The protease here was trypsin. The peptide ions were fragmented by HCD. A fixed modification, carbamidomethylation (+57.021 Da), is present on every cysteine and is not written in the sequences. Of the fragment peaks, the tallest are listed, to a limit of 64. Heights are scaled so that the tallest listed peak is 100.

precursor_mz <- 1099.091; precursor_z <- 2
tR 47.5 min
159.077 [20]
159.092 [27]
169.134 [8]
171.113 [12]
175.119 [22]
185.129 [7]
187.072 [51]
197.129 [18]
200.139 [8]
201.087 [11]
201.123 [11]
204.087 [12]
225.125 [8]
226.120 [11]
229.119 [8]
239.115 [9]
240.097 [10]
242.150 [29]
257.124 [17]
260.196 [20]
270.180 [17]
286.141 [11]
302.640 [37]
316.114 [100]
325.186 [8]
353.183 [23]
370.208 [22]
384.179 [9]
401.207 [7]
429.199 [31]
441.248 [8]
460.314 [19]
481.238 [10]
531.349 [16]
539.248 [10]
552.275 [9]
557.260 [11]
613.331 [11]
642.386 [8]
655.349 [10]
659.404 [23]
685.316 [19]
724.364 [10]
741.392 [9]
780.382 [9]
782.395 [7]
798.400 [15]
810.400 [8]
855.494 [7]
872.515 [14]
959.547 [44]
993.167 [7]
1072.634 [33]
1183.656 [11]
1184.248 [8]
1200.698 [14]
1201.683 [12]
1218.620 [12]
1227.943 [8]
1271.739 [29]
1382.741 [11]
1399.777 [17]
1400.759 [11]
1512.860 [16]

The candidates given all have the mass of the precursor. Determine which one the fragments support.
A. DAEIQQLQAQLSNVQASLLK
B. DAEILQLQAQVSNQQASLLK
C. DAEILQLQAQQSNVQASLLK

A, which is DAEIQQLQAQLSNVQASLLK. Matches among the b and y ions: 17 for A, 7 for B and 9 for C.

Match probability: 0.99
Peak annotations: {"y2": 260.196, "y4": 460.314, "y5": 531.349, "y6": 659.404, "y8": 872.515, "y9": 959.547, "y10": 1072.634, "y11": 1200.698, "y12": 1271.739, "y13": 1399.777, "y14": 1512.860, "b2": 187.072, "b3": 316.114, "b4": 429.199, "b5": 557.260, "b6": 685.316, "b7": 798.400, "y6-NH3": 642.386, "y8-NH3": 855.494, "y11-NH3": 1183.656, "y13-NH3": 1382.741, "b5-H2O": 539.248, "b7-H2O": 780.382, "a2": 159.077, "internal-AE": 201.087, "internal-LS": 201.123, "internal-IQ": 242.150, "internal-QQ": 257.124, "internal-IQQ": 370.208, "internal-QLQA": 441.248}